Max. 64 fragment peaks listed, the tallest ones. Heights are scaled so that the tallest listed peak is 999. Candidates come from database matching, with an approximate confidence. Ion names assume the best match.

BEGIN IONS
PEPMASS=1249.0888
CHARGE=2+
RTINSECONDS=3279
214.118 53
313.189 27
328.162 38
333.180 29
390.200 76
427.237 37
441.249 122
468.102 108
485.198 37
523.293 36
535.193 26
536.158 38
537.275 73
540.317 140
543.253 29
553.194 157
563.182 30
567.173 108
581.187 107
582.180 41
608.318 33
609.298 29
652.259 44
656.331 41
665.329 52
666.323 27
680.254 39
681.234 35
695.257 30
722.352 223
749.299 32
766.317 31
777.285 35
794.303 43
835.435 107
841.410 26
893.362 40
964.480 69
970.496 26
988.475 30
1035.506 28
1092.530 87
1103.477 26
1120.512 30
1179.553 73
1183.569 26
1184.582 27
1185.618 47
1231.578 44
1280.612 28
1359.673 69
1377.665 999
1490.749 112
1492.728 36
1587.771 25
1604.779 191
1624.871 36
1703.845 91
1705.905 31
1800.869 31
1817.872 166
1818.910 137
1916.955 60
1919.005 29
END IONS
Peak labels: 333.180 = y3 +GEK; 390.200 = y4 +G; 537.275 = y5 +F; 665.329 = y7 +GA; 722.352 = y8 +G; 835.435 = y9 +I; 964.480 = y10 +E; 1035.506 = y11 +A; 1092.530 = y12 +G; 1179.553 = y13 +S; 1280.612 = y14 +T; 1377.665 = y15 +P; 1490.749 = y16 +I; 1604.779 = y17 +N; 1703.845 = y18 +V; 1817.872 = y19 +N; 1916.955 = y20 +V; 468.102 = b5; 581.187 = b6 +I; 680.254 = b7 +V; 794.303 = b8 +N; 893.362 = b9 +V; 1120.512 = b11 +NI; 1359.673 = y15-H2O; 1587.771 = y17-NH3; 1800.869 = y19-NH3; 563.182 = b6-H2O; 777.285 = b8-NH3; 1103.477 = b11-NH3; 553.194 = a6; 652.259 = a7; 214.118 = internal VN; 313.189 = internal VNV; 328.162 = internal NVN; 441.249 = internal NVNI
Leading candidate: GSDC(+47.98)GIVNVNIPTSGAEIGGAFGGEK (confidence 85%) or anything else (confidence 15%)
Mods: trioxidation on C4; Elemental formula: C103H165N29O41S; Calculated mass: 2496.1438 Da; Mass error: +7.7 ppm; Share of listed intensity explained: 74%; Cleavages seen: 18 of 25; Protein match: Alpha-aminoadipic semialdehyde dehydrogenase (ALDH7A1, P49419); Measured neutral mass: 2496.163 Da

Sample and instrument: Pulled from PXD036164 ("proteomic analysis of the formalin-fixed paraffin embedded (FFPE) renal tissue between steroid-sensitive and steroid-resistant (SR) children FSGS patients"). The origin of the sample is Homo sapiens. Sample details: material: kidney biopsy, formalin-fixed paraffin-embedded; clinical group: focal segmental glomerulosclerosis (children). Protease for the digest: trypsin. Precursors were fragmented using HCD; instrument: Q Exactive HF.